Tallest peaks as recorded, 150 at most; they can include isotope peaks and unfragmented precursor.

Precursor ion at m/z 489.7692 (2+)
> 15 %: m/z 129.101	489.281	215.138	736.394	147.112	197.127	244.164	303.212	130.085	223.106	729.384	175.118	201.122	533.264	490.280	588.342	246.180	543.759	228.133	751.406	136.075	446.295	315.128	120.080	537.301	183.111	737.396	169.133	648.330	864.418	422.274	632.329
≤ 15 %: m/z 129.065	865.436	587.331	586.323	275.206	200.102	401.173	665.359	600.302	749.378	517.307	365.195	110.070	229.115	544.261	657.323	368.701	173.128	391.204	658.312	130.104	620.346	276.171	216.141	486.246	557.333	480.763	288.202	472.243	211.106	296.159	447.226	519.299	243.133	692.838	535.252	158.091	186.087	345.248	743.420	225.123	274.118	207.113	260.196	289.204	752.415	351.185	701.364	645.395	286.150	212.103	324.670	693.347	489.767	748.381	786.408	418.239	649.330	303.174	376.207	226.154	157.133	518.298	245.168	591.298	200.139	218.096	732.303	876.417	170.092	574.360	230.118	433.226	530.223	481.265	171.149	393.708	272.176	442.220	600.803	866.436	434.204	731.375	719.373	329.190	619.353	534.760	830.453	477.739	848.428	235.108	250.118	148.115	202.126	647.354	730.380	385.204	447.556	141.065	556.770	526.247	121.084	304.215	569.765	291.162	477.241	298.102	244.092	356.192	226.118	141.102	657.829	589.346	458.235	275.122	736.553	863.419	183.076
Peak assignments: 175.12: y1, 303.21: y2, 418.24: y3, 517.31: y4, 588.34: y5, 751.41: y6, 376.21: y6++, 433.23: y7++, 228.13: b2, 158.09: y1-NH3, 848.43: y7-NH3, 211.11: b2-NH3, 658.31: b6-H2O, 786.41: b7-H2O, 393.71: b7-H2O++, 200.14: a2, 480.76: precursor-H2O++, 489.77: precursor++, 136.08: Imm-Y, 304.22: y2 iso1, 481.27: precursor-H2O++ iso1, 589.35: y5 iso1, 752.42: y6 iso1
Best candidate: LNYAVDKR
Estimated probability: 0.99
Molecular formula: C43H71N13O13
Backbone bonds with an ion: 7 of 7
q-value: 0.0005
Protein match: ESF1 homolog (ESF1, Q9H501)
Residues: 49-56
Precursor neutral mass: 977.524 Da

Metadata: Taxonomy: Homo sapiens. Conditions of this sample: strain: A549; material: cell lysate immunoprecipitate; extract: anti-FLAG immunoprecipitation. The enzyme used for digestion was trypsin. Fragmentation by HCD; spectra measured on Orbitrap Exploris 480.